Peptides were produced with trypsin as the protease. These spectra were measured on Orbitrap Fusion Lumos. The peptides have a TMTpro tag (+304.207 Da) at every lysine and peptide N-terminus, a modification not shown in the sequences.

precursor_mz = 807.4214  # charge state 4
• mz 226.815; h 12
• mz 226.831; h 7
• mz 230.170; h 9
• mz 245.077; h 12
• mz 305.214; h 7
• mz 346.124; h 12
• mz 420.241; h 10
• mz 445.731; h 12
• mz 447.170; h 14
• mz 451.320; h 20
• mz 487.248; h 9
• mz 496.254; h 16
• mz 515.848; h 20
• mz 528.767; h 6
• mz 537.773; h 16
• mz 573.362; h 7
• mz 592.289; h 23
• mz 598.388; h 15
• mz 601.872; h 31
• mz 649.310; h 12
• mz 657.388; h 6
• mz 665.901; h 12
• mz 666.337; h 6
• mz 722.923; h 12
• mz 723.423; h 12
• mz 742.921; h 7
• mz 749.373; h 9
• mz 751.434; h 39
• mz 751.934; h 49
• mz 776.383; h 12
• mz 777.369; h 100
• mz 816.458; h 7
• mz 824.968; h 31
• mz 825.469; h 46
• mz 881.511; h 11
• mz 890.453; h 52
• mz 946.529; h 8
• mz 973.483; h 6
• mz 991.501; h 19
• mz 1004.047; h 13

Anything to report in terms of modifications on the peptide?
Affirmative: deamidation on N1.

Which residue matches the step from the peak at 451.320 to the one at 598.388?
The difference is 147.068, which corresponds to phenylalanine (F), residue mass 147.068.

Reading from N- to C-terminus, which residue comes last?
That is lysine (K).

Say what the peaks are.
451.320 y1, 598.388 y2, 515.848 y3^2+, 573.362 y4^2+, 601.872 y5^2+, 665.901 y6^2+, 722.923 y7^2+, 751.434 y8^2+, 824.968 y9^2+, 881.511 y10^2+, 420.241 b1, 592.289 b3, 649.310 b4, 777.369 b5, 890.453 b6, 991.501 b7, 657.388 y6-NH3^2+, 742.921 y8-NH3^2+, 816.458 y9-NH3^2+, 973.483 b7-H2O, 749.373 a5, 245.077 int. ED, 346.124 int. TED, 447.170 int. TTED, 305.214 cleaved tag, 723.423 y7^2+ isotope, 751.934 y8^2+ isotope, 825.469 y9^2+ isotope

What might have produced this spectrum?
1. N[+0.9840]GDGQITTEDELFGNQGDKFK (prob. 99%)